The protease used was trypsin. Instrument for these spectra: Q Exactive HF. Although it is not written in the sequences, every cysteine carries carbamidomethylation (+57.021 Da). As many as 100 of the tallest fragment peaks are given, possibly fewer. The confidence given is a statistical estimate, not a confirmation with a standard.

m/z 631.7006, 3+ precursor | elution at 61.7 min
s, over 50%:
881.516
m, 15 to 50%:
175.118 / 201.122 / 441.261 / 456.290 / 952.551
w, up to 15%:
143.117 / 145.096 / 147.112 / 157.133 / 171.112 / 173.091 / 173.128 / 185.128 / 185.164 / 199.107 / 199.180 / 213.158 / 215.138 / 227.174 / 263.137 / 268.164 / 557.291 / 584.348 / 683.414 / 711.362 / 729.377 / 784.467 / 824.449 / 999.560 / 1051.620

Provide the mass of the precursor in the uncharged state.
From (m/z − 1.00728) × 3 we get 1892.080 Da.

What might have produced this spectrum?
ATISADVALVAPTVQPALR, 99%

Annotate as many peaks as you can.
- y1, 175.118
- y4, 456.290
- y5, 584.348
- y6, 683.414
- y7, 784.467
- y8, 881.516
- y8++, 441.261
- y9, 952.551
- y10, 1051.620
- b2, 173.091
- b8, 729.377
- b3-H2O, 268.164
- b8-H2O, 711.362
- b9-H2O, 824.449
- a2, 145.096
- int. VA-CO, 143.117
- int. AL-CO, 157.133
- int. VA, 171.112
- int. IS-CO, 173.128
- int. AL, 185.128
- int. LV-CO, 185.164
- int. PT, 199.107
- int. IS, 201.122
- int. LV, 213.158
- int. TI, 215.138

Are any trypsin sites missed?
Missed sites: 0.